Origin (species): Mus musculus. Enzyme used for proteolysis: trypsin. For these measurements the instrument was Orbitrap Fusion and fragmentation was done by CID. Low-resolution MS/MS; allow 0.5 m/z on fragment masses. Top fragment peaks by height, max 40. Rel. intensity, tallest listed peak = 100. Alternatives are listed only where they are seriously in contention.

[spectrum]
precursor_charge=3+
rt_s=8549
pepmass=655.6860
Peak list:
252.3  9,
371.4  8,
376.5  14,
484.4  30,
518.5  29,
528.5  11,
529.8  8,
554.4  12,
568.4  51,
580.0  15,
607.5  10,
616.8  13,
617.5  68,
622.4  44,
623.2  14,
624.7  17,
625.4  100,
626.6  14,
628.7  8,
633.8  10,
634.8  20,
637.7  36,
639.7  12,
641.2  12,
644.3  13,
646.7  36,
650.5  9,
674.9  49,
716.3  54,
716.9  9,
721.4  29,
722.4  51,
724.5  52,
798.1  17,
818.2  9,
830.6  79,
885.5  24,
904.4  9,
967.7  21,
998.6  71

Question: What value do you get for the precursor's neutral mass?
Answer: Multiplying (m/z − 1.00728) by 3 gives a neutral mass of 1964.036 Da.

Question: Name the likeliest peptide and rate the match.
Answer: (tmt)-TFEDYLHNVVFVPR (99%)

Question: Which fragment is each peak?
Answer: 371.4: y3; 484.4: y8(2+); 518.5: y4; 568.4: b7(2+); 607.5: b3; 617.5: y5; 622.4: y10(2+); 625.4: b8(2+); 674.9: b9(2+); 722.4: b4; 724.5: b10(2+); 798.1: b11(2+); 818.2: y13(2+); 830.6: y7; 885.5: b5; 967.7: y8; 998.6: b6

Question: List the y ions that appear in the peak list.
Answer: y3, y4, y5, y7, y8, y10 and y13.

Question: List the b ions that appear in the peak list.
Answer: b3, b4, b5, b6, b7, b8, b9, b10 and b11.

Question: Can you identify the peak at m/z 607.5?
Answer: The annotation at m/z 607.5 is b3, which stands for the first 3 residues (TFE), charge 1+.